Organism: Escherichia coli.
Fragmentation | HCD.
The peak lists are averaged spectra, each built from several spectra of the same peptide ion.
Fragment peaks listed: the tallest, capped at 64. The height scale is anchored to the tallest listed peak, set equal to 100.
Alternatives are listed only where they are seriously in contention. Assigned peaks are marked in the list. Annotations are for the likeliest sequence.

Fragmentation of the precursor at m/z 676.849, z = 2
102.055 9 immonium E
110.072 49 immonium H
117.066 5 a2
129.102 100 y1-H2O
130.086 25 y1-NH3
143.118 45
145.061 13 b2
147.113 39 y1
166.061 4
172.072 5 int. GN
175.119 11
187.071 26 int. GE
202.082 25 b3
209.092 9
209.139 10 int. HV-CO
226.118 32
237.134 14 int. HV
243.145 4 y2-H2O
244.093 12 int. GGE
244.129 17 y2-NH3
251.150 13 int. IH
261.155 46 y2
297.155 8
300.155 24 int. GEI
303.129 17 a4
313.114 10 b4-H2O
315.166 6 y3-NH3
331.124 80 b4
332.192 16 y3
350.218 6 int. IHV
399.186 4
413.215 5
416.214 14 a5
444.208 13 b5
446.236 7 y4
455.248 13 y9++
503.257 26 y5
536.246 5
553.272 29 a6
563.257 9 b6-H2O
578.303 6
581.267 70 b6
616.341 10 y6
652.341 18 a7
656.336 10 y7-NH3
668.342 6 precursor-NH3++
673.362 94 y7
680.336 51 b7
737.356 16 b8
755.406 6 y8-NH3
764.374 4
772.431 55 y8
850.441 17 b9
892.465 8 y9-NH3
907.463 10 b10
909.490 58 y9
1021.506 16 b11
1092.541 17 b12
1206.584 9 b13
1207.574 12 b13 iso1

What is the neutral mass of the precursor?
The value is 1351.683 Da, the product of (m/z − 1.00728) and 2.

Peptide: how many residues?
Residues: 14.

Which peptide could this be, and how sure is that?
SGGEIHVGLGNANK (high, 99%)

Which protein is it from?
Cytosol non-specific dipeptidase (pepD, P15288), residues 216 to 229.

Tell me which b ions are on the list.
b2, b3, b4, b5, b6, b7, b8, b9, b10, b11, b12 and b13.

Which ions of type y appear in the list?
y1, y2, y3, y4, y5, y6, y7, y8 and y9.

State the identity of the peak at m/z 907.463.
m/z 907.463: b10, the first 10 residues (SGGEIHVGLG), charge 1+.